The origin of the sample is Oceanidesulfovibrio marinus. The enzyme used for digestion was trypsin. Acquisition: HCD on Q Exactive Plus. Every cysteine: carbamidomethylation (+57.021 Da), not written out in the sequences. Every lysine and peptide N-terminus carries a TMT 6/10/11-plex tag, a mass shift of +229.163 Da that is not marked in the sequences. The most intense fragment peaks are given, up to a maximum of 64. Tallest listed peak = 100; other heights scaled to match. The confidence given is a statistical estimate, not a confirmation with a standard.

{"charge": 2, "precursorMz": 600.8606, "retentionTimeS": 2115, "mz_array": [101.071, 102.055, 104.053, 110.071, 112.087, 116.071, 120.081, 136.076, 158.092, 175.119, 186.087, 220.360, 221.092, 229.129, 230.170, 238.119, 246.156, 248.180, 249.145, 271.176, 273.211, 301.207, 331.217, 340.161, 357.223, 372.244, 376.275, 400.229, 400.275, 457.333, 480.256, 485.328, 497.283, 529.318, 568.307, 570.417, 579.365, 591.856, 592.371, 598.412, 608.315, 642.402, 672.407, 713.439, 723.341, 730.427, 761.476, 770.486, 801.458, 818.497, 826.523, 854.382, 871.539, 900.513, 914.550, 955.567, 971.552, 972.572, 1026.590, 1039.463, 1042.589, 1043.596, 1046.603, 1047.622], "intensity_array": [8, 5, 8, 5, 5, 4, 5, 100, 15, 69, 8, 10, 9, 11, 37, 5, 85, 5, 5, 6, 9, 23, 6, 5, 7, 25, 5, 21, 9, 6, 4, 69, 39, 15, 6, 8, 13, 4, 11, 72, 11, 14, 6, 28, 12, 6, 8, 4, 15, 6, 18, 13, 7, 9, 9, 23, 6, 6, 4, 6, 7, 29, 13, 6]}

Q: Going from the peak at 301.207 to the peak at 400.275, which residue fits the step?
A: Subtraction gives 99.068, which matches the residue mass of valine (V) (99.068).

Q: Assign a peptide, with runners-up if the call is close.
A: AVELALEAR
ID confidence: near certain

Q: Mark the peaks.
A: imm E = 102.055; imm R-17 = 112.087; y1-17 = 158.092; y1 = 175.119; y2-17 = 229.129; cleaved tag = 230.170; y2 = 246.156; a1 = 273.211; b1 = 301.207; b2 = 400.275; b3 = 529.318; p-18^2+ = 591.856; b4 = 642.402; y6 = 672.407; b5 = 713.439; b6 = 826.523; y8 = 900.513; b7 = 955.567
Apparently also in the isolation window: TTLGQALLR [z=2] - b5 = 730.427; y7 = 770.486; y8 = 871.539; b7 = 914.550